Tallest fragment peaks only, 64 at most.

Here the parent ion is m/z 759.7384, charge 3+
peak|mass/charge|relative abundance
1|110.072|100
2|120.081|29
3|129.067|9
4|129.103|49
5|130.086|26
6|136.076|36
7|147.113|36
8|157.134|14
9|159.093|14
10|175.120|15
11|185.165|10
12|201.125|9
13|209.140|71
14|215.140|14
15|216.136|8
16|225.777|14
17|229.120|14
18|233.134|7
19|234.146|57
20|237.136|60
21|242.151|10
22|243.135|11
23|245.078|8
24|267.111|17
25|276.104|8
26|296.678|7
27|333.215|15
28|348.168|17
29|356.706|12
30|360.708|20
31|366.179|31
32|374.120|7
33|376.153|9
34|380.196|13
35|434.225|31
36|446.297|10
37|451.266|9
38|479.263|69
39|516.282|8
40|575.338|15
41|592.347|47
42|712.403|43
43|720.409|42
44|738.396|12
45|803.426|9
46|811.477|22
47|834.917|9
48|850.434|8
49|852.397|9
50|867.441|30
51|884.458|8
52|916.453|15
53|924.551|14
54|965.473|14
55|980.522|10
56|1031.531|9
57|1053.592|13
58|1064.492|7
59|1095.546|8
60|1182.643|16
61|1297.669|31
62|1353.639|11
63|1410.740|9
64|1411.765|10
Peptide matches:
#1 HVEIIQM[Oxidation]IDEELVHEIVSK | probable
Mods: oxidation on M7 | Molecular formula: C100H165N25O33S | Calculated monoisotopic mass: 2276.1722 Da | Error: +9.3 ppm | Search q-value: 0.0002 | Measured neutral mass: 2276.193 Da | Order not fixed by the main ion series: H1-V2
Peak annotations:
- 110.072: Imm-H
- 209.140: a2
- 479.263: b4
- 237.136: b2
- 234.146: y2
- 129.103: y1-H2O
- 592.347: b5
- 712.403: y6
- 720.409: b6
- 147.113: y1
- 434.225: b7(2+)
- 1297.669: y11
- 366.179: b3
- 867.441: b7
- 130.086: y1-NH3
- 811.477: y7
- 360.708: b6(2+)
- 267.111: HE internal
- 348.168: b3-H2O
- 1182.643: y10
- 575.338: y5
- 916.453: b15(2+)
- 333.215: y3
- 215.140: y4-NH3(2+)
- 229.120: VE internal
- 924.551: y8
- 1053.592: y9
- 380.196: HEI internal
- 738.396: p-CH4SO(3+)
- 356.706: y6(2+)
- 243.135: EI internal
- 1353.639: b11
- 242.151: IQ internal
- 980.522: b8
- 446.297: y4
- 1410.740: y12
- 201.125: VE-CO internal
- 834.917: y14-NH3(2+)
- 376.153: M[Oxidation]ID internal
- 451.266: a4
- 1095.546: b9
- 245.078: DE internal
- 276.104: QM[Oxidation] internal
- 216.136: y2-H2O
- 296.678: b5(2+)
- 374.120: DEE internal

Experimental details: The digestion used trypsin. Precursor fragmentation: HCD.